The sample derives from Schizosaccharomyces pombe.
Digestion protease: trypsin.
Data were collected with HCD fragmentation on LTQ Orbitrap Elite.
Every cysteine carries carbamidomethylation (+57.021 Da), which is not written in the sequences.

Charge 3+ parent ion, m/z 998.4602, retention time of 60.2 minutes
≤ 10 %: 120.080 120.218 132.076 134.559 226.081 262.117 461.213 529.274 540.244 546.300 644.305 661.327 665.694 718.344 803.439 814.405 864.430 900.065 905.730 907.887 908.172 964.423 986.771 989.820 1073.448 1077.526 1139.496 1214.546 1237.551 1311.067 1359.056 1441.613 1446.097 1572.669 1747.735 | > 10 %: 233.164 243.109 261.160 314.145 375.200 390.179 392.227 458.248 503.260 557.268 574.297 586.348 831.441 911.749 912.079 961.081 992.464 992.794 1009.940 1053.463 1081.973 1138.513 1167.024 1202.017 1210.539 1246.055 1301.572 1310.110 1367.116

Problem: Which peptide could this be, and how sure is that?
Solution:
1. LFNQASGLGSGFQDEDSYNVYDKPWR [0.99]

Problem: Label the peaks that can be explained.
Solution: 120.08 F immonium, 233.16 a2, 243.11 int NQ, 261.16 b2, 262.12 int FN, 314.15 int NQA, 375.20 b3, 390.18 int FNQ, 458.25 y3, 461.21 int FNQA, 503.26 b4, 540.24 int YNVY, 546.30 a5, 557.27 b5-NH3, 574.30 b5, 586.35 y4, 644.31 b6-NH3, 661.33 b6, 718.34 b7, 803.44 a8, 814.41 b8-NH3, 831.44 b8, 864.43 y6, 907.89 y14^2+, 992.46 parent-H2O^3+, 992.79 parent-NH3^3+, 1009.94 y16^2+, 1053.46 y17^2+, 1073.45 y18-NH3^2+, 1081.97 y18^2+, 1138.51 y19^2+, 1167.02 y20^2+, 1202.02 y21-NH3^2+, 1210.54 y21^2+, 1237.55 y22-NH3^2+, 1246.06 y22^2+, 1301.57 y23-NH3^2+, 1310.11 y23^2+, 1367.12 y24^2+

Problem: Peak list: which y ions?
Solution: y3, y4, y6, y14, y16, y17, y18, y19, y20, y21, y22, y23 and y24.

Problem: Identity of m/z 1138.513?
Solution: m/z 1138.513 is y19^2+: the last 19 residues (LGSGFQDEDSYNVYDKPWR), charge 2+.

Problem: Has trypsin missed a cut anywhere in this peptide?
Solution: No.